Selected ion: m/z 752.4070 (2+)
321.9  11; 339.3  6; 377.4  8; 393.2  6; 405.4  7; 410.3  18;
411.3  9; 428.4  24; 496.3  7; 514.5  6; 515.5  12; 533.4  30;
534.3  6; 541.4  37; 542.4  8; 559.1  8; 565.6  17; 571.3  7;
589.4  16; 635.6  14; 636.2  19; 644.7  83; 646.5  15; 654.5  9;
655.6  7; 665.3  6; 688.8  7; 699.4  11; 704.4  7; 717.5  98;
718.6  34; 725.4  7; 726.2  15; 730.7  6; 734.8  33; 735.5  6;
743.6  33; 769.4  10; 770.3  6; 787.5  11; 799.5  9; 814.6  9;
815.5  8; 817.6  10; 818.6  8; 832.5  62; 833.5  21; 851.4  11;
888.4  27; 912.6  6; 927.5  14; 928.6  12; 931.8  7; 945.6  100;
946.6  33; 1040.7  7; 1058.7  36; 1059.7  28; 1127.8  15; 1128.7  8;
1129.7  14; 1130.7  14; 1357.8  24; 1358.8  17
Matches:
  SEGTAILDAIRTEK (confidence 0.99)
Molecular formula: C63H110N18O24
Monoisotopic mass: 1502.7940 Da
Precursor mass error: +3.6 ppm
Matched intensity: 71%
Bonds covered: 10 of 13
Taxon: Rhizobium leguminosarum
Observed mass: 1502.799 Da
Peak identities: 377.4 (y3) | 428.4 (b5-H2O) | 533.4 (y4) | 534.3 (y4 13C) | 541.4 (b6-H2O) | 542.4 (b6-H2O 13C) | 565.6 (y10++) | 635.6 (y12-H2O++) | 644.7 (y12++) | 646.5 (y5) | 654.5 (b7-H2O) | 699.4 (y6-H2O) | 717.5 (y6) | 718.6 (y6 13C) | 743.6 (parent-H2O++) | 769.4 (b8-H2O) | 770.3 (b8-H2O 13C) | 787.5 (b8) | 814.6 (y7-H2O) | 832.5 (y7) | 833.5 (y7 13C) | 927.5 (y8-H2O) | 945.6 (y8) | 946.6 (y8 13C) | 1040.7 (y9-H2O) | 1058.7 (y9) | 1059.7 (y9 13C) | 1127.8 (b11) | 1128.7 (b11 13C) | 1129.7 (y10) | 1357.8 (b13) | 1358.8 (b13 13C)

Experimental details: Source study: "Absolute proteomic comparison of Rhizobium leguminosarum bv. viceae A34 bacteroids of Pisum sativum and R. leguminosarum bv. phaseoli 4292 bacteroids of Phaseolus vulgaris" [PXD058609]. Recorded for this sample: material: root nodule bacteroids. Cleavage enzyme: trypsin. Acquired on LTQ Orbitrap with CID. Fragment m/z values are accurate only to about 0.5.